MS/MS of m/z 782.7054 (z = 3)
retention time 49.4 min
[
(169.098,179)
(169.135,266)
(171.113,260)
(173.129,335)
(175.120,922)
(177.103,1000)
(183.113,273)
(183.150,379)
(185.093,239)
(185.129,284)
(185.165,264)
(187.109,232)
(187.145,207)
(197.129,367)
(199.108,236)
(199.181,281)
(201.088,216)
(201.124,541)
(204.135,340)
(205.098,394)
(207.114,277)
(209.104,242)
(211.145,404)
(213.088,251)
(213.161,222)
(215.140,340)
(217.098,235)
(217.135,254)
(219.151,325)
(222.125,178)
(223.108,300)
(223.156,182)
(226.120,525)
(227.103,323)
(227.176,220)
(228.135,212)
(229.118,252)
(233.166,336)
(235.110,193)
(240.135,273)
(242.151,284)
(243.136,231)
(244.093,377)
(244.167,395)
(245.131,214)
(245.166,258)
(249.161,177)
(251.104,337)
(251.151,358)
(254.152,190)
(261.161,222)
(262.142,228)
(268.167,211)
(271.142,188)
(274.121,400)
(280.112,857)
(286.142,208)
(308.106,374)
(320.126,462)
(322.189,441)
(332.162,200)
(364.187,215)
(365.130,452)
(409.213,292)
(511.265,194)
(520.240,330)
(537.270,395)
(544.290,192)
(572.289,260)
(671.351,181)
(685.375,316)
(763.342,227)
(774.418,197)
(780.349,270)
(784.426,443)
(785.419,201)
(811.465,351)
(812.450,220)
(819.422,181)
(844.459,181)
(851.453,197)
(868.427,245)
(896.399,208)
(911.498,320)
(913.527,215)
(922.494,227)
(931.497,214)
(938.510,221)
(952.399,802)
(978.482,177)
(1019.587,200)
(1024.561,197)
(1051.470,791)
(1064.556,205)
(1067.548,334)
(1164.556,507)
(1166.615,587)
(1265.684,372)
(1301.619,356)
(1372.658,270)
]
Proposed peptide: GFC(+57.02)FVSYLAHLVGDQDQFDK
Certainty: 0.99
Could also be: n/a
Modifications: carbamidomethylation on C3
Precursor error: +6.7 ppm
Intensity explained: 23%
Backbone bonds with an ion: 12 of 19
Species: Cavia porcellus
Neutral mass: 2345.094 Da
Residues whose order the peaks leave open: G1-F2, F4-V5, S6-L8, G13-D14, Q15-D16, D19-K20
Peak assignments: a2 at 177.10, b2 at 205.10, y2 at 262.14, int(LAH) at 322.19, int(SYL) at 364.19, b3 at 365.13, y3 at 409.21, y4-NH3 at 520.24, y4 at 537.27, y6-NH3 at 763.34, y6 at 780.35, y15++ at 868.43, y8 at 952.40, y9 at 1051.47, y10 at 1164.56, y11 at 1301.62, y12 at 1372.66

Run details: Species listed for the study: Rattus norvegicus and Cavia porcellus. Digestion: trypsin. The mass spectrometer used was Q Exactive, with HCD as the fragmentation method.